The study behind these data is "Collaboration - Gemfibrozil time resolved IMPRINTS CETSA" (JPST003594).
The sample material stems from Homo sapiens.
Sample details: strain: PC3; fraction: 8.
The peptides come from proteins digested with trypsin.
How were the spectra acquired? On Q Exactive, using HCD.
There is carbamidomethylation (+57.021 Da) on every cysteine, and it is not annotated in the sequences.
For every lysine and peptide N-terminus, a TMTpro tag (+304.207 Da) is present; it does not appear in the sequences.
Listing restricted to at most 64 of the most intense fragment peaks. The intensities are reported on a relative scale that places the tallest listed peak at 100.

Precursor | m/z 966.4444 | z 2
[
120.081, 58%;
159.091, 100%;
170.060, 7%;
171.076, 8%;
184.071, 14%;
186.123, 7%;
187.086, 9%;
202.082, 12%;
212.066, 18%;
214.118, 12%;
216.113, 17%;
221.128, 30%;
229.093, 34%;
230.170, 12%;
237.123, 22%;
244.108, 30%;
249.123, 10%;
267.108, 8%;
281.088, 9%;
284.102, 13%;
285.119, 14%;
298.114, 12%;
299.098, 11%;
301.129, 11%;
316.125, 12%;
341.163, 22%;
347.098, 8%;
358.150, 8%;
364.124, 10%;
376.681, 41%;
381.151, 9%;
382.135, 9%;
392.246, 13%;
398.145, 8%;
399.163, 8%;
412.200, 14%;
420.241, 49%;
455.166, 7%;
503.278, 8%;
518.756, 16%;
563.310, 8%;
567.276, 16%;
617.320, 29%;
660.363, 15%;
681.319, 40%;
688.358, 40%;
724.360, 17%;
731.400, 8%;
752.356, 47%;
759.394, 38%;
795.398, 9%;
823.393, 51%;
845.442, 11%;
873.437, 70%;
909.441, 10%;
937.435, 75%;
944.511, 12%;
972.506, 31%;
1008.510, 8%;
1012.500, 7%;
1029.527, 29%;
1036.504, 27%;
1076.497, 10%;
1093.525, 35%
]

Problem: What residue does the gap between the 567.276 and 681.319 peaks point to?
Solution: A difference of 114.043 is observed; it matches asparagine (N), residue mass 114.043.

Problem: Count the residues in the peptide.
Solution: 15 amino acid residues.

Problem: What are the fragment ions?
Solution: imm F (120.081), imm W (159.091), y2 (237.123), internal NNS-H2O (298.114), internal NNS (316.125), internal GWN (358.150), a1 (392.246), b1 (420.241), b2-CH4SO (503.278), b2 (567.276), b3-CH4SO (617.320), b3 (681.319), b4-CH4SO (688.358), a4 (724.360), b4 (752.356), b5-CH4SO (759.394), a5 (795.398), b5 (823.393), b6-CH4SO (873.437), a6 (909.441), b6 (937.435), b7-CH4SO (972.506), a7 (1008.510), b8-CH4SO (1029.527), b7 (1036.504), b8-NH3 (1076.497), b8 (1093.525)

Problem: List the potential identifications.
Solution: DM[Oxidation]NAANVGWNNSTFA (high)

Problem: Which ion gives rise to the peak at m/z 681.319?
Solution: m/z 681.319 corresponds to b3, i.e. the first 3 residues (DMN), charge 1+.